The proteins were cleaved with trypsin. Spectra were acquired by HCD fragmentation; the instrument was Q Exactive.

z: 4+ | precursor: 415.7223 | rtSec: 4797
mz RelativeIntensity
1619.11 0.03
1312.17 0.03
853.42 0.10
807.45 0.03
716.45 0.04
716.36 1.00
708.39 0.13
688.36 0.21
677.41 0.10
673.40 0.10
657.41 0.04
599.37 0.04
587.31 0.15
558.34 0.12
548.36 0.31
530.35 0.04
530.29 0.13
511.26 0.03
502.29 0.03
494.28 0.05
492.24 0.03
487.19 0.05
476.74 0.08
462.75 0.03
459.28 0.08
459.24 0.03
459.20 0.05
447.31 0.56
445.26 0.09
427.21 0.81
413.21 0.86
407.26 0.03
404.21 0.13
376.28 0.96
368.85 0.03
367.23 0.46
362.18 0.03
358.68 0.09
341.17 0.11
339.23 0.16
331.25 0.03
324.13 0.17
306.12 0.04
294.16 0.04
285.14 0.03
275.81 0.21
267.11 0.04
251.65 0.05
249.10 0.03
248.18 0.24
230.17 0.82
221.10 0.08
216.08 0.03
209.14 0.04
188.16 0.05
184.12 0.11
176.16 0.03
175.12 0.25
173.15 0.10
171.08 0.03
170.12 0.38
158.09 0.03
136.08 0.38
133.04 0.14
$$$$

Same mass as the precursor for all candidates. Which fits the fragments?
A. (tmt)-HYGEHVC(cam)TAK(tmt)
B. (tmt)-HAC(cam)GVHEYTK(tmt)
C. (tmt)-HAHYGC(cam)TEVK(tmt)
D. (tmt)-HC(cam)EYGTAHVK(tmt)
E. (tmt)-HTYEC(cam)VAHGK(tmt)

A, which is (tmt)-HYGEHVC(cam)TAK(tmt). The b and y ions that match come to 16 for A, 3 for B, 3 for C, 3 for D and 3 for E.

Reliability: secure, 99%
What each peak is:
* 133.04 = imm(C(cam))
* 136.08 = imm(Y)
* 184.12 = b1 2+
* 230.17 = intact tag
* 249.10 = internal-EH-H2O
* 267.11 = internal-EH
* 285.14 = b5 3+
* 294.16 = b3 2+
* 306.12 = internal-GEH-H2O
* 324.13 = internal-GEH
* 339.23 = a1
* 358.68 = b4 2+
* 367.23 = b1
* 376.28 = y1
* 427.21 = b5 2+
* 447.31 = y2
* 476.74 = b6 2+
* 487.19 = internal-YGEH
* 502.29 = a2
* 530.29 = b2
* 530.35 = y3-H2O
* 548.36 = y3
* 587.31 = b3
* 688.36 = a4
* 708.39 = y4
* 716.36 = b4
* 807.45 = y5
* 853.42 = b5